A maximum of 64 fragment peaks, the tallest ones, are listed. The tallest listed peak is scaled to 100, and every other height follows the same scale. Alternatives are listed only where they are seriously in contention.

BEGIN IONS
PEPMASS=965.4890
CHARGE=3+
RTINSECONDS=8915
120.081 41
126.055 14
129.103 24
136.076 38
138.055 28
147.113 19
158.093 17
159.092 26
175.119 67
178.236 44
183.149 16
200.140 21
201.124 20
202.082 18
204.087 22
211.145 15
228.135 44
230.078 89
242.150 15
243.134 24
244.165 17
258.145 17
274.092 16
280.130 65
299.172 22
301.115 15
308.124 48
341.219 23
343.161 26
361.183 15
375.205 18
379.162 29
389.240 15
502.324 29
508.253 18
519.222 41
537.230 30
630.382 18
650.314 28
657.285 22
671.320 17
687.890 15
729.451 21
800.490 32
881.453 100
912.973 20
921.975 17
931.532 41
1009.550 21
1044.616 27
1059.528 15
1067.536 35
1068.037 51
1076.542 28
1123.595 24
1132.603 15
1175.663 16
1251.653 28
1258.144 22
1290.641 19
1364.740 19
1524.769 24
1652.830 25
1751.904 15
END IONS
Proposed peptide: (+57.02)-SYATGIQAQGGTNINDAMLMAVQLLEK
Certainty: 70%
Could also be: nothing close
Fragment ions:
129.103	y(1)-H2O
136.076	Imm-Y
147.113	y(1)
258.145	y(2)-H2O
280.130	a(2)
299.172	int(GIQ)
301.115	int(NDA)
308.124	b(2)
341.219	int(VQL)
343.161	int(IND)
379.162	b(3)
389.240	y(3)
502.324	y(4)
519.222	b(5)-H2O
537.230	b(5)
630.382	y(5)
650.314	b(6)
729.451	y(6)
800.490	y(7)
921.975	y(17)-H2O++
931.532	y(8)
1044.616	y(9)
1175.663	y(10)

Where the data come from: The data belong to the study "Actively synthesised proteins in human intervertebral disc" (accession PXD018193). Taxon: Homo sapiens. Conditions of this sample: material: nucleus pulposus; clinical group: adolescent idiopathic scoliosis (young, non-degenerated); treatment: ex vivo explant culture with heavy arginine and lysine in hypoxia (1% oxygen); time: 7 days; medium: arginine- and lysine-free alpha-MEM with 10% dialysed FBS, Arg6 and Lys4. Proteins were cut into peptides with trypsin. Spectra were acquired by HCD fragmentation; the instrument was Orbitrap Fusion Lumos.